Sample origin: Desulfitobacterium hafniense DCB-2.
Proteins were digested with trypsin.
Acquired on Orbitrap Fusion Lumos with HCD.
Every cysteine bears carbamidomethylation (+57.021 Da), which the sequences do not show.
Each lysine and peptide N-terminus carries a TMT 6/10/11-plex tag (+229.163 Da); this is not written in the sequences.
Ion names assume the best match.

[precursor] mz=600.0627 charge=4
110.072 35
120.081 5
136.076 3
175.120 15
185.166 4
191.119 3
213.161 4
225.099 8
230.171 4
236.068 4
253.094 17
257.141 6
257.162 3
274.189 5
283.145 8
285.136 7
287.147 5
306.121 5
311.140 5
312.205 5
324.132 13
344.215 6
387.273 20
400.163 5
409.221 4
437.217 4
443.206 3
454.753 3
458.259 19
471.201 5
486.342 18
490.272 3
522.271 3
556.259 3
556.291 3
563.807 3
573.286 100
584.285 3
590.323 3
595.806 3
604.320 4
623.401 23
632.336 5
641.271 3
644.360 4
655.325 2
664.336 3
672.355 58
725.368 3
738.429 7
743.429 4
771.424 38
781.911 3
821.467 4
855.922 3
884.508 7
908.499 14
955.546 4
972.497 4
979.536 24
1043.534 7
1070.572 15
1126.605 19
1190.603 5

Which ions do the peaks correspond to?
175.120 y1 | 274.189 y2 | 387.273 y3 | 486.342 y4 | 623.401 y5 | 312.205 y5++ | 738.429 y6 | 972.497 y8 | 1043.534 y9 | 522.271 y9++ | 1190.603 y10 | 595.806 y10++ | 664.336 y11++ | 344.215 b1 | 458.259 b2 | 573.286 b3 | 672.355 b4 | 771.424 b5 | 884.508 b6 | 955.546 b7 | 1070.572 b8 | 604.320 b9++ | 257.162 y2-NH3 | 821.467 y7-CH4SO | 908.499 y8-CH4SO | 979.536 y9-CH4SO | 490.272 y9-CH4SO++ | 1126.605 y10-CH4SO | 563.807 y10-CH4SO++ | 632.336 y11-CH4SO++ | 556.259 b3-NH3 | 655.325 b4-NH3 | 644.360 a4 | 743.429 a5 | 185.166 int(VL-CO) | 213.161 int(VL) | 225.099 int(DH-CO) | 253.094 int(DH) | 257.141 int(HF-CO) | 285.136 int(HF) | 324.132 int(ADH) | 400.163 int(DHF) | 437.217 int(LADH) | 443.206 int(HFAS) | 471.201 int(ADHF) | 110.072 immonium H | 120.081 immonium F | 230.171 whole tag

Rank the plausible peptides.
NNDVVLADHFASM(ox)DHVLVR (prob. 0.99)

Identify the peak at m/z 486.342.
The signal at m/z 486.342 is annotated y4: the last 4 residues (VLVR), charge 1+.

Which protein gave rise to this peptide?
FHA domain containing protein (Dhaf_3848, B8FS76), residues 76 to 94.

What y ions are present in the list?
y1, y2, y3, y4, y5, y6, y8, y9, y10 and y11.